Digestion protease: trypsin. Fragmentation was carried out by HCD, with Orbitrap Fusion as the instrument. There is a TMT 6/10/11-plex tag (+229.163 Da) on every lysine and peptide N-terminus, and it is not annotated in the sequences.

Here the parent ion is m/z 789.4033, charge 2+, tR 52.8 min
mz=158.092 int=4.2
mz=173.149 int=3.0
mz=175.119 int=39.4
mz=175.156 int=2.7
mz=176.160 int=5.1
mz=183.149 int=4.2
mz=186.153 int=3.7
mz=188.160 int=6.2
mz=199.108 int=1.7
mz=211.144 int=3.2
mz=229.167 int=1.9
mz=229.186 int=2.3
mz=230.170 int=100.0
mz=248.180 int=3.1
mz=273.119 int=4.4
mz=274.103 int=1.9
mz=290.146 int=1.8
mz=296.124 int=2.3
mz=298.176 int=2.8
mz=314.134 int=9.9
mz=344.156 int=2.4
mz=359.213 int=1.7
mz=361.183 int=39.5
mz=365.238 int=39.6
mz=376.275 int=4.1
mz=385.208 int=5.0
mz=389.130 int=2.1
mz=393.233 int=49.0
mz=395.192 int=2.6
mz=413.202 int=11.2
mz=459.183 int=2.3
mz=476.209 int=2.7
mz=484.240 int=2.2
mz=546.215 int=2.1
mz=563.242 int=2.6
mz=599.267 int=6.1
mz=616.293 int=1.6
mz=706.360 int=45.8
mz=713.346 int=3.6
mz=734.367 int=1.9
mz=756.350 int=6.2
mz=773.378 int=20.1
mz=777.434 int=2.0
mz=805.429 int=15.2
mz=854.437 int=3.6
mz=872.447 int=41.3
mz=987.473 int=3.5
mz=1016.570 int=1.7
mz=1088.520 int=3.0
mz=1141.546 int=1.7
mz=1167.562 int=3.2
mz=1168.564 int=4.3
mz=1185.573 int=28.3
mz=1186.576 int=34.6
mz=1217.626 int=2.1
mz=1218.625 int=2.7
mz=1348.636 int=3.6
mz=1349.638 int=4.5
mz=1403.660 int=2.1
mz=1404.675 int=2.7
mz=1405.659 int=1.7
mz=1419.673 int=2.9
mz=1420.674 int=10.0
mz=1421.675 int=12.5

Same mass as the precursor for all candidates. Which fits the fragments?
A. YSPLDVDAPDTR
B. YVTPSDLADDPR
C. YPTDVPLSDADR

C, that is, YPTDVPLSDADR. Ion types: b and y; matched: 5 for A, 4 for B and 14 for C.

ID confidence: secure
Assigned peaks: 175.12 y1 +R | 290.15 y2 +D | 361.18 y3 +A | 476.21 y4 +D | 563.24 y5 +S | 773.38 y7 +PL | 872.45 y8 +V | 987.47 y9 +D | 1088.52 y10 +T | 1185.57 y11 +P | 393.23 b1 +Y | 706.36 b4 +PTD | 805.43 b5 +V | 1217.63 b9 | 158.09 y1-NH3 | 273.12 y2-NH3 | 344.16 y3-NH3 | 459.18 y4-NH3 | 546.22 y5-NH3 | 756.35 y7-NH3 | 854.44 y8-H2O | 1167.56 y11-H2O | 365.24 a1 | 777.43 a5 | 183.15 internal PL-CO | 199.11 internal PT | 211.14 internal PL | 274.10 internal SDA | 296.12 internal PTD-H2O | 298.18 internal PLS | 314.13 internal PTD | 389.13 internal SDAD | 413.20 internal PTDV | 484.24 internal PLSDA | 599.27 internal PLSDAD | 230.17 cleaved tag | 1168.56 y11-H2O isotope | 1186.58 y11 isotope | 1218.63 b9 isotope